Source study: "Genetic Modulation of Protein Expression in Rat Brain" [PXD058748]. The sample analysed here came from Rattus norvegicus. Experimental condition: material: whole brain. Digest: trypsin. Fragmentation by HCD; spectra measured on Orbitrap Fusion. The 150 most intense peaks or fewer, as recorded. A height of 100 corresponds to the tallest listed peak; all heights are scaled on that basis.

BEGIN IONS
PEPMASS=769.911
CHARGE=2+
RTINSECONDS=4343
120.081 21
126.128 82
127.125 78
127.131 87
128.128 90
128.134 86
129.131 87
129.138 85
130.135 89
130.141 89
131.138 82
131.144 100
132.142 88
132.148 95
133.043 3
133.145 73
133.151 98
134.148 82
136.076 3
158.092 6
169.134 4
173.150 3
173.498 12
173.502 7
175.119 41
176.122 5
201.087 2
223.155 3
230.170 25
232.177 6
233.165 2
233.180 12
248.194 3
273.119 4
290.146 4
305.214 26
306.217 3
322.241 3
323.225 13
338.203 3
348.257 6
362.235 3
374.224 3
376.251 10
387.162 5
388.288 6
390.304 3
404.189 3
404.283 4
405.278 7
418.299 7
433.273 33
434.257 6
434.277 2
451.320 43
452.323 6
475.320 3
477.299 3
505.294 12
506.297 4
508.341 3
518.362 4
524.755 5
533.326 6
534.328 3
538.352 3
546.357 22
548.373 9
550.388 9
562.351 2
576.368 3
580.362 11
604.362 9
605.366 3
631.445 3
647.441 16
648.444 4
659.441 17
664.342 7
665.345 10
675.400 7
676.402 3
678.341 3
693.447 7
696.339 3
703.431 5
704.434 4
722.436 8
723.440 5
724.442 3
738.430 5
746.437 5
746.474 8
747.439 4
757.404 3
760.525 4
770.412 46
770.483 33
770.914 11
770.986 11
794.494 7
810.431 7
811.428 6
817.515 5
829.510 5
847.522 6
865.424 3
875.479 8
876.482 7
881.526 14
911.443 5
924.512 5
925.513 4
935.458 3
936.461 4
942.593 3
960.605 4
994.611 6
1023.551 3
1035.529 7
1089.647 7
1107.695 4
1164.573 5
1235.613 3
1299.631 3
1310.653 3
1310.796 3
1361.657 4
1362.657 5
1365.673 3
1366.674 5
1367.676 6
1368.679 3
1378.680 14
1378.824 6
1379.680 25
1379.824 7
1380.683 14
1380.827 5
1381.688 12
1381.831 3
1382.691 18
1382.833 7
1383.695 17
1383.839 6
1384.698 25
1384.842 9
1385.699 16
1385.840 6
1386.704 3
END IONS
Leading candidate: (tmtpro)-AEVAAEFLNDR 99%
PTMs: a TMTpro tag on the N-terminus
Monoisotopic mass: 1537.8061 Da
Backbone bonds with an ion: 9 of 10
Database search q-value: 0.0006
Protein's organism: Rattus norvegicus
Neutral mass: 1537.807 Da
Ions assigned:
ion	m/z
immonium F	120.081
reporter	126.128
reporter	127.125
reporter	127.131
reporter	128.128
reporter	128.134
reporter	129.131
reporter	129.138
reporter	130.135
reporter	130.141
reporter	131.138
reporter	131.144
reporter	132.142
reporter	132.148
reporter	133.145
reporter	133.151
reporter	134.148
y1-17	158.092
y1	175.119
y1 iso1	176.122
y2-17	273.119
y2	290.146
cleaved tag	305.214
cleaved tag iso1	306.217
a1	348.257
b1	376.251
y3-17	387.162
y3	404.189
a2	477.299
b2	505.294
b2 iso1	506.297
a3	576.368
b3	604.362
b3 iso1	605.366
y5	664.342
b4	675.400
b4 iso1	676.402
b5	746.437
b5 iso1	747.439
b6	875.479
b6 iso1	876.482
y8	935.458
y8 iso1	936.461
Likely co-fragmented peptide: (tmtpro)-QLLSTLEK(tmtpro) [z=2] - y1 451.320, b2 546.357, y2 580.362, b3 659.441, y3 693.447, b4 746.474, y4 794.494, b5 847.522, y5 881.526, b6 960.605, y6 994.611, b7 1089.647, y7 1107.695